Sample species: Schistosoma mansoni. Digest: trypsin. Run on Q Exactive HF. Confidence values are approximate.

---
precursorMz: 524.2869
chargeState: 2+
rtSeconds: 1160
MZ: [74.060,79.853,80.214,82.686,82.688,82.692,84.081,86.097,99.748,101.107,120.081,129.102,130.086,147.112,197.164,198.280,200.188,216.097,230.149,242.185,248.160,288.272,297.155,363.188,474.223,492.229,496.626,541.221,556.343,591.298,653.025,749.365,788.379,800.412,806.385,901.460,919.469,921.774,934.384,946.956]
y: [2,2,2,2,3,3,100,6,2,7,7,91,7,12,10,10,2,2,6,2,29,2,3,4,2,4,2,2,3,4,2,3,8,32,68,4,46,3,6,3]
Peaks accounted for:
y1	147.11
y2	248.16
y3	363.19
y4	492.23
y5	591.30
y7	749.37
y8	806.39
y9	919.47
b2	242.19
b6	556.34
b8	800.41
b9	901.46
y1-H2O	129.10
y1-NH3	130.09
y2-H2O	230.15
y8-H2O	788.38
a1	101.11
int(GGT)	216.10
immonium T	74.06
immonium K-NH3	84.08
immonium L/I	86.10
Peptide call: KLGGTVEDTK
Estimated confidence: confident, 99%
Elemental formula: C44H78N12O17
Monoisotopic mass: 1046.5608 Da
Mass error: -1.5 ppm
Cleavages seen: 8 of 9
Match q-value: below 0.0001
Organism: Schistosoma mansoni
Order not shown by the fragments: G4-T5